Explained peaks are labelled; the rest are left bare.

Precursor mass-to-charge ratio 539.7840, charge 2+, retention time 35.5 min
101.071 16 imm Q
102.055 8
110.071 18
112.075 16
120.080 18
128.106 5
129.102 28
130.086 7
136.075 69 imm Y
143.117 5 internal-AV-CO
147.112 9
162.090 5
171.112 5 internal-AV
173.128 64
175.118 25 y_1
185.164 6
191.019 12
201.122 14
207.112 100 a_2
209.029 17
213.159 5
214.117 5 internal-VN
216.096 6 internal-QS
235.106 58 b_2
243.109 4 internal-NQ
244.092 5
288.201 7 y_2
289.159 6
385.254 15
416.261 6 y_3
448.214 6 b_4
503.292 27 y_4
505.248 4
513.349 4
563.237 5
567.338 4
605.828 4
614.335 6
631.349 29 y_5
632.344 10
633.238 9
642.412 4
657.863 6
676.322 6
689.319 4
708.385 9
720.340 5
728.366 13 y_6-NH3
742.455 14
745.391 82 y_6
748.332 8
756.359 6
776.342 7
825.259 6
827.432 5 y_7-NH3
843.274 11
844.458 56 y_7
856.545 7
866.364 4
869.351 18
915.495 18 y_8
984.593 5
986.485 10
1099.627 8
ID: YAVNQSQLR - secure
Modified residues: none
Elemental formula: C46H75N15O15
Precursor mass error: -3.0 ppm
Intensity explained: 55%
Bond coverage: 8 of 8
Species: Vibrio cholerae
Measured neutral mass: 1077.553 Da
Order not shown by the fragments: none

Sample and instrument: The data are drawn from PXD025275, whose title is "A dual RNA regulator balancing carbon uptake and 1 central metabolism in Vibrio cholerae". The sample was prepared from Vibrio cholerae O1 biovar El Tor str. N16961. Recorded for this sample: material: cell lysate immunoprecipitate; genotype: wild type with SPA-tagged vcdP over-expression plasmid; treatment: anti-FLAG pull-down; medium: LB; time: mid-log phase. Protease: trypsin. Instrument: Q Exactive Plus, HCD.